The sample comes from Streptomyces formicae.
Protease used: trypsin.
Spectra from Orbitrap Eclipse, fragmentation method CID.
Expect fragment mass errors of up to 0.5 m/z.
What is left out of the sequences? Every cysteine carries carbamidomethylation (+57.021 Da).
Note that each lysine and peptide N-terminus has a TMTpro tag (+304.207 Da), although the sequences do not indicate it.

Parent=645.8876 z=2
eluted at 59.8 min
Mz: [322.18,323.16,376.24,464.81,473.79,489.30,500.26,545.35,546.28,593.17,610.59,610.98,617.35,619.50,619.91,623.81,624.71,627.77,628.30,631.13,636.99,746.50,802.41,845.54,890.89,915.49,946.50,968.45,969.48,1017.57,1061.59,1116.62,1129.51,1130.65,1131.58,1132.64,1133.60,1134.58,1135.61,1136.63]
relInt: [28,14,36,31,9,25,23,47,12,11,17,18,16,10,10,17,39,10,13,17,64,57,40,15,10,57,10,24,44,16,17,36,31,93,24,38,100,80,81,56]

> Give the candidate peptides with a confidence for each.
ALGAEVTAVR, 99%

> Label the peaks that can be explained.
636.99 [p-H2O++], 746.50 [b5+], 915.49 [y9+], 545.35 [y5+], 802.41 [y8+], 376.24 [b1+], 1116.62 [b9+], 489.30 [b2+], 1017.57 [b8+], 617.35 [b4+], 845.54 [b6+], 946.50 [b7+]

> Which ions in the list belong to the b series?
b1, b2, b4, b5, b6, b7, b8 and b9.

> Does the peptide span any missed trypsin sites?
No.

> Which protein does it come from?
Molybdopterin molybdenumtransferase (KY5_4124, A0A291QBZ6), residues 275 to 284.

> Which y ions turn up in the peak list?
y5, y8 and y9.